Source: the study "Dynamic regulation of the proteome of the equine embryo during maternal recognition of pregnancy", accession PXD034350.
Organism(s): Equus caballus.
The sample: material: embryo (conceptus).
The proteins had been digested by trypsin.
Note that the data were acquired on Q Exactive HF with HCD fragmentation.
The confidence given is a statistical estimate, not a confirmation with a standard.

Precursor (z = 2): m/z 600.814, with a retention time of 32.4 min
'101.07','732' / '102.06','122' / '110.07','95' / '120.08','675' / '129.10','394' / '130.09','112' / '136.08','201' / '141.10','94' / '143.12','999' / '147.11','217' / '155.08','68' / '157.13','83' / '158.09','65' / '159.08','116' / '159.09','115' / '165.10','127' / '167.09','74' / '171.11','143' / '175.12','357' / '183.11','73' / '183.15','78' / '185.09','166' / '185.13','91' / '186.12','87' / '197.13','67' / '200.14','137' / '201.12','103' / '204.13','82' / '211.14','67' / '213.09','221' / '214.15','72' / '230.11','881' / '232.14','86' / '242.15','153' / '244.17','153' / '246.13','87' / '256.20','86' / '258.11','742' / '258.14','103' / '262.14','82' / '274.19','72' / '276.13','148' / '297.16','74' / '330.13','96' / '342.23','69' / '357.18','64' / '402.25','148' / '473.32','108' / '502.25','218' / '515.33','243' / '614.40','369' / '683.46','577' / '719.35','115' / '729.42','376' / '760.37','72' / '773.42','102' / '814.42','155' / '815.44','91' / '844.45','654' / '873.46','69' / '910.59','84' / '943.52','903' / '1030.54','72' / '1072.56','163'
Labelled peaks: y1 = 175.12, y2 = 274.19, y3 = 402.25, y4 = 515.33, y5 = 614.40, y6 = 729.42, y7 = 844.45, y8 = 943.52, y9 = 1072.56, b2 = 258.11, b3 = 357.18, y1-NH3 = 158.09, a1 = 101.07, a2 = 230.11, int. IQ-CO = 214.15, int. IQ = 242.15, int. VDD = 330.13, immonium E = 102.06
Candidate sequences: {"[Carbamidomethyl]-AEVDDVIQVR": "likely", "AE[Carbamidomethyl]VDDVIQVR": "unlikely"}
The doubt is over which residue is modified.